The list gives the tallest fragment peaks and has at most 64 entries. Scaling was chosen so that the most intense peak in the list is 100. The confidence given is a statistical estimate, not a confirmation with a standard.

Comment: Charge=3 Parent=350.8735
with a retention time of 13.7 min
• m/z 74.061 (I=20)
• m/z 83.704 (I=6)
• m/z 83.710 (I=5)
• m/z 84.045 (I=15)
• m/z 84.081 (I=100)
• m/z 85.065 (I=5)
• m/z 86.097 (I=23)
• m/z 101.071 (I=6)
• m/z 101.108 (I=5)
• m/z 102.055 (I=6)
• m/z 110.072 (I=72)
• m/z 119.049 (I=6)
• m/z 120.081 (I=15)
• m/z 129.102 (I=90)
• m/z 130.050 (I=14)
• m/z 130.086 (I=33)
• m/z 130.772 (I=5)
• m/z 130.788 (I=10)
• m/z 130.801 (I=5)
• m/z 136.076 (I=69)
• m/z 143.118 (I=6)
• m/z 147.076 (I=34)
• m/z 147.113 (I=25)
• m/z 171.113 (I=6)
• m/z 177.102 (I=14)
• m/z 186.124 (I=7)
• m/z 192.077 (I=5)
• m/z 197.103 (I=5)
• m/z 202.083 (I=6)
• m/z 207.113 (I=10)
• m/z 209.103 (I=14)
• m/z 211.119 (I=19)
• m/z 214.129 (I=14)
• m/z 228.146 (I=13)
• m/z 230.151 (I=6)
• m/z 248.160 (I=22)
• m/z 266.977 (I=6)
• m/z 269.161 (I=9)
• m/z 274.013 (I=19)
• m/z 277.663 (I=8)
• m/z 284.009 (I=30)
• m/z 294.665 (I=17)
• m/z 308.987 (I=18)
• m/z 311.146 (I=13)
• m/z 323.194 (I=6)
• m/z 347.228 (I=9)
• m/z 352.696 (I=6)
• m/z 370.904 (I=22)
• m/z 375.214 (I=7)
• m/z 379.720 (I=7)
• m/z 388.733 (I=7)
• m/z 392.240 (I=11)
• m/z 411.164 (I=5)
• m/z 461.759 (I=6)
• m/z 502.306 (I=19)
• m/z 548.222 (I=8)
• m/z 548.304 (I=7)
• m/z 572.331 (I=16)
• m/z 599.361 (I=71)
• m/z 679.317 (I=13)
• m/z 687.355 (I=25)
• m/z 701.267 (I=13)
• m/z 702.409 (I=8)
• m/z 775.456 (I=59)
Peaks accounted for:
- 147.113: y1 +K
- 74.061: y1++
- 248.160: y2 +T
- 347.228: y3 +V
- 548.304: y5 +SN
- 228.146: b2 +AR
- 375.214: b3 +F
- 352.696: b6++ +KSN
- 129.102: y1-H2O
- 130.086: y1-NH3
- 230.151: y2-H2O
- 211.119: b2-NH3
- 572.331: b5-H2O
- 687.355: b6-NH3
- 84.081: imm. K-NH3
- 101.108: imm. K
- 120.081: imm. F
Top hit: ARFKSNVTK
Posterior probability: 0.99
Molecular formula: C46H79N15O13 | Calculated mass: 1049.5982 Da | Cleavages seen: 6 of 8 | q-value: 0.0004 | From protein: PRELI domain-containing protein 1, mitochondrial (PRELID1, Q9Y255) | Position in protein: 149-157 | Neutral mass: 1049.599 Da | Order not fixed by the main ion series: A1-R2, S5-N6

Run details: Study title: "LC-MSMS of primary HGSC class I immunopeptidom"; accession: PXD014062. The sample comes from Homo sapiens. Survey of the MHC class I immunopeptidome of primary high-grade serous ovarian cancer tumors to find tumor-specific antigens, including those from non-exonic and aberrantly expressed sequences. Each tumor was analysed separately, with some tumors injected twice; there are no treatment or control groups. Sample conditions: material: ovarian tumor tissue; clinical group: high-grade serous ovarian carcinoma; extract: MHC class I immunoprecipitated peptides (W6/32). Measurement was carried out with no protease digestion. The instrument in this experiment was Q Exactive HF.